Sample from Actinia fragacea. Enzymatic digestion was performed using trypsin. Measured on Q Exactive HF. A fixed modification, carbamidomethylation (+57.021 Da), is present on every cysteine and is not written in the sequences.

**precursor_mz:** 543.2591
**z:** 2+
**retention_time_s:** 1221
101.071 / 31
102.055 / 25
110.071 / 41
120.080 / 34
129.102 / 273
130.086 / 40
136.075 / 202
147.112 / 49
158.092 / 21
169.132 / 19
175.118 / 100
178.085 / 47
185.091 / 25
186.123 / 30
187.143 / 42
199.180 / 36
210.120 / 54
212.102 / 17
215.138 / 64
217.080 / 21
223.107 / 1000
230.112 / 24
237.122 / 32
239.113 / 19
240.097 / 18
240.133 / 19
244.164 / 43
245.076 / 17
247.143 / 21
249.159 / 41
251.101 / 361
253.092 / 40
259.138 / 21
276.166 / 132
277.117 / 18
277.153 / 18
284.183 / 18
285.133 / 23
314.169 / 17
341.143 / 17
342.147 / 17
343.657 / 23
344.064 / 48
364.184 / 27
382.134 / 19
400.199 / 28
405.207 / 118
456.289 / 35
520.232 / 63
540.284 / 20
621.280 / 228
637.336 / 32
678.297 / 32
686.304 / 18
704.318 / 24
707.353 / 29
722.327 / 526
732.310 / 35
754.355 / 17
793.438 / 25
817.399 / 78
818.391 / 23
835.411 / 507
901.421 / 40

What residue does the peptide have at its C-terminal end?
Arginine [R].

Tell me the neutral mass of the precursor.
Neutral mass = 2 × (m/z − 1.00728) = 1084.504 Da.

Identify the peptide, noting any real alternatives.
SYLTTDETR - very high

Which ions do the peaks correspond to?
223.11 a2, 722.33 y6, 835.41 y7, 251.10 b2, 621.28 y5, 136.08 Imm-Y, 276.17 y2, 405.21 y3, 175.12 y1, 817.40 y7-H2O, 215.14 internal LT, 520.23 y4, 187.14 internal LT-CO, 249.16 internal YL-CO, 364.18 b3, 102.06 Imm-E, 704.32 y6-H2O, 818.39 y7-NH3, 217.08 internal TD, 158.09 y1-NH3, 259.14 y2-NH3, 277.15 internal YL, 245.08 internal DE

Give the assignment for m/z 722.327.
The m/z 722.327 peak is y6, meaning the last 6 residues (TTDETR), charge 1+.